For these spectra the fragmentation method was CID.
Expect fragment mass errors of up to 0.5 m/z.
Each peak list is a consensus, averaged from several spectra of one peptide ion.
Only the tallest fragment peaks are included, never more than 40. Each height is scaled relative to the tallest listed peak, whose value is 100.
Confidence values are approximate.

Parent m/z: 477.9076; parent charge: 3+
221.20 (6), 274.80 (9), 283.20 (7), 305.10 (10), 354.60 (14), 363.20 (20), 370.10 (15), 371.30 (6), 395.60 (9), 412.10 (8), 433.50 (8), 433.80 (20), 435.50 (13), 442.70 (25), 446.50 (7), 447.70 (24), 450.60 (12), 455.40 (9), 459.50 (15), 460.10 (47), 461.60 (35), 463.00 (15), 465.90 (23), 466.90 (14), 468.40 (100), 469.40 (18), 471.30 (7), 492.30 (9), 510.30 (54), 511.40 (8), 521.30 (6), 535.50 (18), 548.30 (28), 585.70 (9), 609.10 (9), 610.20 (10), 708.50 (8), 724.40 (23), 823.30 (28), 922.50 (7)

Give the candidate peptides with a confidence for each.
HLALLC(cam)DVM(ox)TSR, 0.99

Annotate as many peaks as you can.
b5++	274.80
y3+	363.20
b7++	412.10
y7-H2O++	433.80
b4+	435.50
y7++	442.70
b8++	461.60
y4-H2O+	492.30
y4+	510.30
y4+ iso1	511.40
b9++	535.50
b5+	548.30
b10++	585.70
y5+	609.10
b6+	708.50
y6+	724.40
b7+	823.30
b8+	922.50

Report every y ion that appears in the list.
y3, y4, y5, y6 and y7.

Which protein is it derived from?
DNA-directed RNA polymerase II subunit rpb1 (rpb1, P36594), residues 1373 to 1384.

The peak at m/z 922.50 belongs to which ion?
m/z 922.50 is b8+: the first 8 residues (HLALLCDV), charge 1+.

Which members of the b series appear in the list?
b4, b5, b6, b7, b8, b9 and b10.